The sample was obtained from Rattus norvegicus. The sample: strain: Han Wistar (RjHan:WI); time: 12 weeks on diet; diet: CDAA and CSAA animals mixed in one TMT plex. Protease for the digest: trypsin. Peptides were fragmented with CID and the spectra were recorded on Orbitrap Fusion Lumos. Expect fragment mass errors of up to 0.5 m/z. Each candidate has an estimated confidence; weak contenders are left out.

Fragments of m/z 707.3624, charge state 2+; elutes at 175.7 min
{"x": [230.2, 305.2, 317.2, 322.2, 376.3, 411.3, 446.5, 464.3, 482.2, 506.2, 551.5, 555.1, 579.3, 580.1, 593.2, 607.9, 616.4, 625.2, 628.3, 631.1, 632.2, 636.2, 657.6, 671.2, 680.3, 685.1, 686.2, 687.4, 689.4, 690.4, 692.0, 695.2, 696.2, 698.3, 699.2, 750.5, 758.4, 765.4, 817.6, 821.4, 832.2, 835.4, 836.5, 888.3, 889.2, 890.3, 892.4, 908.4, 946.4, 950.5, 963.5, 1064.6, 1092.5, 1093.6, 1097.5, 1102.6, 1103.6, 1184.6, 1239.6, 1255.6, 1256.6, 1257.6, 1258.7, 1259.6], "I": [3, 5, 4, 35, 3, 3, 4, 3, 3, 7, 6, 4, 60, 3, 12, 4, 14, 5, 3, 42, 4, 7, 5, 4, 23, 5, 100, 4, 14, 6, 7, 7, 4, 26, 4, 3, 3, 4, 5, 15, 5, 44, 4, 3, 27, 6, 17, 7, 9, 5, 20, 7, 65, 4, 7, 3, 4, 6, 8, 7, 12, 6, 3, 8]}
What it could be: {"[TMT6plex]-SFDEIAAEFR": "99%"}
Chemical formula: C61[13C]4H97N14[15N]O20
Mass error: -2.6 ppm
Explained intensity: 50%
Cleavages seen: 8 of 9
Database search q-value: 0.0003
Observed mass: 1412.710 Da
Order not fixed by the main ion series: E4-I5
Assignments:
| m/z | ion |
|---|---|
| 305.2 | y2-NH3+ |
| 317.2 | b1+ |
| 322.2 | y2+ |
| 464.3 | b2+ |
| 579.3 | b3+ |
| 593.2 | y5+ |
| 680.3 | a4+ |
| 689.4 | y6-NH3+ |
| 698.3 | precursor-H2O++ |
| 821.4 | b5+ |
| 835.4 | y7+ |
| 836.5 | y7+ iso1 |
| 892.4 | b6+ |
| 950.5 | y8+ |
| 963.5 | b7+ |
| 1064.6 | a8+ |
| 1092.5 | b8+ |
| 1093.6 | b8+ iso1 |
| 1097.5 | y9+ |
| 1239.6 | b9+ |